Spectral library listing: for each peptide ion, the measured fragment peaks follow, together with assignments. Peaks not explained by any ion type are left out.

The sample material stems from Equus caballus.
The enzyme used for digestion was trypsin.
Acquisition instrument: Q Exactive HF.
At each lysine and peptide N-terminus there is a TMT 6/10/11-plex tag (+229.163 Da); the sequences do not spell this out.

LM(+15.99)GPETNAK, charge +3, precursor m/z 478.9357
[227.1023, 10%][internal PE] [230.1700, 97%][tag ion] [315.2588, 10%][a1] [343.2537, 33%][b1] [376.2752, 100%][y1] [426.2911, 11%][b2-CH4SO] [447.3122, 49%][y2] [483.3123, 37%][b3-CH4SO]
[490.2891, 29%][b2] [519.3161, 11%][a3] [544.3293, 19%][y3-NH3] [547.3105, 97%][b3] [561.3547, 33%][y3] [645.3768, 9%][y4-NH3] [662.4033, 15%][y4] [709.4067, 14%][b5-CH4SO]
[773.3987, 13%][b5]
Certainty: 99%

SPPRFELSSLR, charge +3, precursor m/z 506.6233
[112.0871, 22%][imm R-NH3] [120.0809, 58%][imm F] [158.0922, 27%][y1-NH3] [175.1187, 100%][y1] [230.1700, 69%][tag ion] [289.2070, 13%][a1] [317.2017, 59%][b1] [334.2074, 25%][b4++]
[462.2664, 31%][y4] [472.2629, 20%][b6++] [563.3142, 12%][b8-H2O++] [572.3216, 12%][b8++] [575.3504, 42%][y5] [592.8248, 30%][y10-NH3++] [601.3373, 39%][y10++] [601.8391, 51%][y10++ iso1]
[606.8300, 13%][b9-H2O++] [615.8372, 29%][b9++] [650.3815, 36%][b4-NH3] [704.3929, 20%][y6] [851.4618, 31%][y7] [1087.5878, 13%][y9-NH3]
Certainty: 99%